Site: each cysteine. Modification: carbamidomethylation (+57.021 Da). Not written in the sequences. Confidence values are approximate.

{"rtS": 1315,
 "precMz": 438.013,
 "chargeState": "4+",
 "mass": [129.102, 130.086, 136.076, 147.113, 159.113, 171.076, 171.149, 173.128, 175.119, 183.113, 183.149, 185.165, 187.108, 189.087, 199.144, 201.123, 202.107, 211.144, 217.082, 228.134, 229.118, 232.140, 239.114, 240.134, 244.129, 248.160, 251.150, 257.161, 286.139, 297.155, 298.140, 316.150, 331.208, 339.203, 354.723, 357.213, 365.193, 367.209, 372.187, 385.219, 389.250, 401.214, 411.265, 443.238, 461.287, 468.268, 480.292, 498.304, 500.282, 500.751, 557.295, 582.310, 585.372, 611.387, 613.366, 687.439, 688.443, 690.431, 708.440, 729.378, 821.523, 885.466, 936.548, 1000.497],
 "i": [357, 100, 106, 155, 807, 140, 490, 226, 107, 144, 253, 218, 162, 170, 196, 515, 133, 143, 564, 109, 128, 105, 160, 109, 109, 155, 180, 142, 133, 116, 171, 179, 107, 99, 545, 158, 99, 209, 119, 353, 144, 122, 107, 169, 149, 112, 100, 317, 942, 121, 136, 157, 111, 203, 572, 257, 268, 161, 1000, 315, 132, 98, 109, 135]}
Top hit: KQSGVIVTDLPILHTK (prob. 99%)
Modifications: none
Monoisotopic mass: 1748.0196 Da
Share of listed intensity explained: 48%
Backbone bonds with an ion: 12 of 15
Neutral mass: 1748.023 Da
Ion assignments:
- 129.102: y(1)-H2O
- 130.086: y(1)-NH3
- 147.113: y(1)
- 240.134: b(2)-NH3
- 244.129: internal-SGV
- 248.160: y(2)
- 257.161: b(2)
- 298.140: internal-VTD-H2O
- 316.150: internal-VTD
- 354.723: y(6)++
- 357.213: internal-SGVI
- 367.209: y(3)-H2O
- 372.187: internal-QSGV
- 385.219: y(3)
- 401.214: b(4)
- 411.265: y(7)++
- 461.287: internal-PILH
- 480.292: y(4)-H2O
- 498.304: y(4)
- 500.282: b(5)
- 585.372: a(6)
- 611.387: y(5)
- 613.366: b(6)
- 690.431: y(6)-H2O
- 708.440: y(6)
- 821.523: y(7)
- 936.548: y(8)

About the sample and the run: Enzyme used for proteolysis: trypsin. Precursors were fragmented using HCD; instrument: Q Exactive.